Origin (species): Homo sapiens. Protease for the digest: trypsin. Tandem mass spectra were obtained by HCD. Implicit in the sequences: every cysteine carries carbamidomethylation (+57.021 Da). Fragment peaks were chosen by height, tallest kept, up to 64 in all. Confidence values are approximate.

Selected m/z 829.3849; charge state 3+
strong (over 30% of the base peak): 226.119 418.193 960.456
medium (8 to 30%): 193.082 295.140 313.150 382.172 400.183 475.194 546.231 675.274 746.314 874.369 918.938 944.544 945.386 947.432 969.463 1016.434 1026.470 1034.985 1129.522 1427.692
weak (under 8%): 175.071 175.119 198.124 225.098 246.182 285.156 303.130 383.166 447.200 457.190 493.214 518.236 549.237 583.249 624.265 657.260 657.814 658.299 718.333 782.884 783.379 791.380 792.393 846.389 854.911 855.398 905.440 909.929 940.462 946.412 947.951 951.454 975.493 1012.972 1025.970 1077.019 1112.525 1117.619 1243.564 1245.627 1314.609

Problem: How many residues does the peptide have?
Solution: It has 25 residues.

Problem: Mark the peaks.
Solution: 175.071 (y2-H2O); 193.082 (y2); 225.098 (internal-SH); 226.119 (internal-PGA); 303.130 (y4-H2O); 313.150 (internal-PGAS); 383.166 (internal-SSHA); 400.183 (y5-H2O); 418.193 (y5); 447.200 (a4); 457.190 (b4-H2O); 475.194 (b4); 518.236 (a5); 546.231 (b5); 549.237 (y6); 657.260 (b6-H2O); 657.814 (b13^2+); 675.274 (b6); 746.314 (b7); 782.884 (b15^2+); 783.379 (b15^2+ 13C); 846.389 (b17-NH3^2+); 854.911 (b17^2+); 874.369 (b8); 909.929 (b18-H2O^2+); 918.938 (b18^2+); 960.456 (b19-H2O^2+); 969.463 (b19^2+); 1016.434 (b10); 1025.970 (b20-H2O^2+); 1026.470 (b20-NH3^2+); 1034.985 (b20^2+); 1129.522 (b11); 1243.564 (b12); 1314.609 (b13); 1427.692 (b14)

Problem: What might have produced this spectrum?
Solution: YSSHAEAQAAINALHGSQTMPGASS (confidence 99%)